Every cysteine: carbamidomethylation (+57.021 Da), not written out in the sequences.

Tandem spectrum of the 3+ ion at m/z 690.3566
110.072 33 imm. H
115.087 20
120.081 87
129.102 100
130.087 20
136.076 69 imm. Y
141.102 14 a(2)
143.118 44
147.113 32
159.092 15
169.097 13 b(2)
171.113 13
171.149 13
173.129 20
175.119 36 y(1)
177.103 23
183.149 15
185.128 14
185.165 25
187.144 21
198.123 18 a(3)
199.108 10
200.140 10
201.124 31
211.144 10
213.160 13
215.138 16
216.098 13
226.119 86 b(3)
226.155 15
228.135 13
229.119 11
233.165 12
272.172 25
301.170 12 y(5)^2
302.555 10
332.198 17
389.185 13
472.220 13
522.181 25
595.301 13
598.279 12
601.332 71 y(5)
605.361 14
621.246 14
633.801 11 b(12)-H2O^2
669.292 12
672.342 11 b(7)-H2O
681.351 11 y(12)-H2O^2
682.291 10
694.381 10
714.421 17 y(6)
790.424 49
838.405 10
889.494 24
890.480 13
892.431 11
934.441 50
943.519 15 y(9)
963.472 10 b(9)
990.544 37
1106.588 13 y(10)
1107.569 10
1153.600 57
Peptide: APGVEVHCLYGTAIPTVER [highly likely]
Mods: only the fixed ones | Chemical formula: C91H145N25O28S | Precursor error: +3.3 ppm | Explained intensity: 29% | Bond coverage: 7 of 18 | Protein match: Group XV phospholipase A2 (GEV33_006809, A0A8J6HBX1) | Residues: 300-318 | Taxon: Tenebrio molitor | Measured neutral mass: 2068.048 Da | Order taken from the database: A1-P2, V4-L9, G11-A13, P15-E18

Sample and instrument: Sampled organism(s): Tenebrio molitor. The study profiles the proteomes of adult yellow mealworm gonads to follow reproductive ageing. Ovaries and testes were taken from one eclosion cohort at 1, 20 and 50 days after eclosion: newly emerged adults, peak oviposition and post-peak. Sample conditions: material: ovary; time: 1 days post-eclosion. Protein digestion was performed with trypsin. Setup: Q Exactive HF, HCD.